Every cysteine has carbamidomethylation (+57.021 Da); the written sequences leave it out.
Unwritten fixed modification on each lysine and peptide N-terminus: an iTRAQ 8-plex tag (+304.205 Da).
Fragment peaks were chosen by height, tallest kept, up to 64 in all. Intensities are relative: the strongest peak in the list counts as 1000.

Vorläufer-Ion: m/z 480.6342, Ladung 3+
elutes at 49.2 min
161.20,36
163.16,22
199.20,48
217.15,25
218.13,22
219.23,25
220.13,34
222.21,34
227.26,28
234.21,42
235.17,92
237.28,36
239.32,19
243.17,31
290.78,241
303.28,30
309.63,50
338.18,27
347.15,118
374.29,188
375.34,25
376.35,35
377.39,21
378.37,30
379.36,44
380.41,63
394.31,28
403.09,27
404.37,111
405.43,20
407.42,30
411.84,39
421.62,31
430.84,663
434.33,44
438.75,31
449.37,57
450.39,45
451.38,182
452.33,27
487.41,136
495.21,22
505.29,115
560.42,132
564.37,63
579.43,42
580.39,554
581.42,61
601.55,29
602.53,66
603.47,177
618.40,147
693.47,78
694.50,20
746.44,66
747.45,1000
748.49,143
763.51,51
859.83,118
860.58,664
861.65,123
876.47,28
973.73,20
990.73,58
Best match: VTLEELK
Reliability: 90%
Modifications: only the fixed ones | Share of listed intensity explained: 38% | Stretches of unproven order: none
Ions assigned: 451.38 y1, 564.37 y2, 693.47 y3, 347.15 y3²⁺, 411.84 y4²⁺, 404.37 b1, 505.29 b2, 618.40 b3, 747.45 b4, 374.29 b4²⁺, 876.47 b5, 438.75 b5²⁺, 434.33 y1-NH3, 487.41 b2-H2O, 376.35 a1, 405.43 b1 M+1, 452.33 y1 M+1, 694.50 y3 M+1, 748.49 b4 M+1

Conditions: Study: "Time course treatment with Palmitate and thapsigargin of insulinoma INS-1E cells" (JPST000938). The sample originates from Rattus rattus. The sample: material: INS-1E insulinoma cells; strain: INS-1E. The proteins underwent trypsin digestion. Run on LTQ Orbitrap Velos, fragmented with CID. Fragment tolerance: 0.5 m/z.